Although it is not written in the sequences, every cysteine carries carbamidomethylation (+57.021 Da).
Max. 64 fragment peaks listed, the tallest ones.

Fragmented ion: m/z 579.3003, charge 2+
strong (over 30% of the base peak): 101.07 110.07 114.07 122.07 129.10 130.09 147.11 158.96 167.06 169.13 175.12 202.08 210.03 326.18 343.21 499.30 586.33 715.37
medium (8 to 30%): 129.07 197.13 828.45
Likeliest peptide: GASNLESGVPAR - 0.99
Mods: none; Elemental formula: C47H80N16O18; Monoisotopic mass: 1156.5836 Da; Error: +2.1 ppm; Intensity explained: 60%; Cleavages seen: 7 of 11; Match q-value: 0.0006; Source protein: Ig-like domain-containing protein (A0ABK0L0G0); Protein positions: 61-72; Organism: Rattus norvegicus; Precursor neutral mass: 1156.586 Da; Peptide ends: one end was not made by the enzyme; Residues the ladder does not order: G1-A2, S3-N4, G8-V9, P10-A11
Matched peaks: y7 = 715.37; y6 = 586.33; y1 = 175.12; y3 = 343.21; y3-NH3 = 326.18; internal-SN = 202.08; a2 = 101.07; y5 = 499.30; internal-VP-CO = 169.13; y8 = 828.45; b2 = 129.07; internal-VP = 197.13

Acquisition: The origin of the sample is Rattus norvegicus. Experimental condition: method: nanoLC-MS/MS, data-dependent acquisition, label-free. Enzyme: trypsin.